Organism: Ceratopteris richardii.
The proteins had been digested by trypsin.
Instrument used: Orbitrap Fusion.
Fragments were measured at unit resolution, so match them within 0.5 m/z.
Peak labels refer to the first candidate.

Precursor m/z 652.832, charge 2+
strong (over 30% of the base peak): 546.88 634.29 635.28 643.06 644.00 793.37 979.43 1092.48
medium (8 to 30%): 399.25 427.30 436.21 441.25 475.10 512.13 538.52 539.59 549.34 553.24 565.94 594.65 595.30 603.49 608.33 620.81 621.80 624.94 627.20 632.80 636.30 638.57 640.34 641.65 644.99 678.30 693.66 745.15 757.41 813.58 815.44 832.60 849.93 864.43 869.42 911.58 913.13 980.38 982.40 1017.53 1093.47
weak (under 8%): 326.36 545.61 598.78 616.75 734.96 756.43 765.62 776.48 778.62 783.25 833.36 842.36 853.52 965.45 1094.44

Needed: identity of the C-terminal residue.
R = arginine.

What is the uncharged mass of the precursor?
With 1.00728 as the proton mass, (m/z − 1.00728) × 2 = 1303.649 Da.

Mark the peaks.
436.21 y3 +M[Oxidation]NR, 549.34 y4 +I, 678.30 y5 +E, 793.37 y6 +D, 864.43 y7 +A, 979.43 y8 +D, 1092.48 y9 +I, 546.88 y9++, 603.49 y10++ +L, 326.36 b3 +VLI, 441.25 b4 +D, 756.43 b7 +ADE, 869.42 b8 +I, 776.48 y6-NH3, 644.00 parent-H2O++, 980.38 y8 isotope, 1093.47 y9 isotope

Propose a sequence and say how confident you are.
VLIDADEIM[Oxidation]NR [99%]